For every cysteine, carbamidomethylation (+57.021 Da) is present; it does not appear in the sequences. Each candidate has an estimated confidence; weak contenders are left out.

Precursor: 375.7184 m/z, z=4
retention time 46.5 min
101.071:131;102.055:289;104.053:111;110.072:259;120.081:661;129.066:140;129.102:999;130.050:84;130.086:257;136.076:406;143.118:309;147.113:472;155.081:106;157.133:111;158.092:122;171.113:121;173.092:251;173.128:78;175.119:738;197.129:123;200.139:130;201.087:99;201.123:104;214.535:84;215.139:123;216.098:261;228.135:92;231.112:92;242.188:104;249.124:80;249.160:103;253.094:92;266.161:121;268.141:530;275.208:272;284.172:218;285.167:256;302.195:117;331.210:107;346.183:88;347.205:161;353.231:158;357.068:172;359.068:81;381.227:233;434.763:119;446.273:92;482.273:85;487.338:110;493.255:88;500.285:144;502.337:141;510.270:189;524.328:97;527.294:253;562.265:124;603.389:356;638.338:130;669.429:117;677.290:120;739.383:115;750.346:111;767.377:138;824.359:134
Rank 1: QRIEQEITNIKK 99%
Molecular formula: C64H114N20O21
Calculated monoisotopic mass: 1498.8467 Da
Intensity explained: 37%
Bonds covered: 6 of 11
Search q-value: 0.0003
Precursor neutral mass: 1498.844 Da
Stretches of unproven order: Q1-R2, I3-E4, Q5-I7, N9-I10
Fragment annotation:
* 129.102 = y1-H2O
* 268.141 = b2-NH3
* 147.113 = y1
* 603.389 = y5
* 102.055 = imm. E
* 275.208 = y2
* 130.086 = y1-NH3
* 285.167 = b2
* 527.294 = b4
* 381.227 = b3-NH3
* 510.270 = b4-NH3
* 502.337 = y4
* 101.071 = a1
* 302.195 = y5++

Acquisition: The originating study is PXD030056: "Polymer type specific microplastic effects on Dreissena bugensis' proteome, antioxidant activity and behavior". The biological source of the sample is Dreissena rostriformis bugensis. Sample conditions: material: digestive gland. Peptides were generated by digestion with trypsin. Instrument of acquisition: Q Exactive HF-X.